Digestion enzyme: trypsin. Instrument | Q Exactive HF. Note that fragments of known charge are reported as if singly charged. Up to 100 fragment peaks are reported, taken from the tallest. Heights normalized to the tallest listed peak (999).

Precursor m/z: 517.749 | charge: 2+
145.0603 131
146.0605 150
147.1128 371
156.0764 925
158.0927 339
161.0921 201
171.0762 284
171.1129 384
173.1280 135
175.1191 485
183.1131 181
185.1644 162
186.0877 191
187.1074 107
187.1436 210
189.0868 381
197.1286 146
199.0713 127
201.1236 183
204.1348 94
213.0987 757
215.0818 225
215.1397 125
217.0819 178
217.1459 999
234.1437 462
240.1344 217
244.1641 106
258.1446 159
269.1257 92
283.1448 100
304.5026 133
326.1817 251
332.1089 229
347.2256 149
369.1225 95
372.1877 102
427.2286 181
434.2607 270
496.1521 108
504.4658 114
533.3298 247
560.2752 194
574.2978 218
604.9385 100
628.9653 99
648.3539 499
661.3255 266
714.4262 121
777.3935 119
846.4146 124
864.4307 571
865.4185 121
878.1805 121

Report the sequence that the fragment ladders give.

Neutral precursor mass: 1033.483 Da, from m/z 517.749 at charge 2+.

y ladder, starting at 19.018 for water plus a proton, read from the C-terminus:
y1 156.0764: +137.0586 = H
y2 213.0987: +57.0223 = G
y3 326.1817: +113.0830 = L/I
y4 427.2286: +101.0469 = T
y5 574.2978: +147.0692 = F
y6 661.3255: +87.0277 = S
y8 846.4146: +185.0891 = a gap that could be A + N, or G + Q
The whole peptide (MH+) lies 188.08 above the last y ion, matching a gap that could be G + M, or S + T

That gives {188.08}{185.0891}SFTLGH; these steps do not settle the rest. Leu and Ile weigh the same, so both are written L.

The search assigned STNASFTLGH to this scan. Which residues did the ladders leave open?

188.08: ST, 188.080 by calculation
185.0891: NA, 185.080 by calculation
Calculated mass 1033.483 Da; observed 1033.483 Da.

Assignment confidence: almost certain
Assigned peaks: 156.0764 is y1; 161.0921 is a2; 171.0762 is b2-H2O; 189.0868 is b2; 213.0987 is y2; 326.1817 is y3; 427.2286 is y4; 574.2978 is y5; 661.3255 is y6; 846.4146 is y8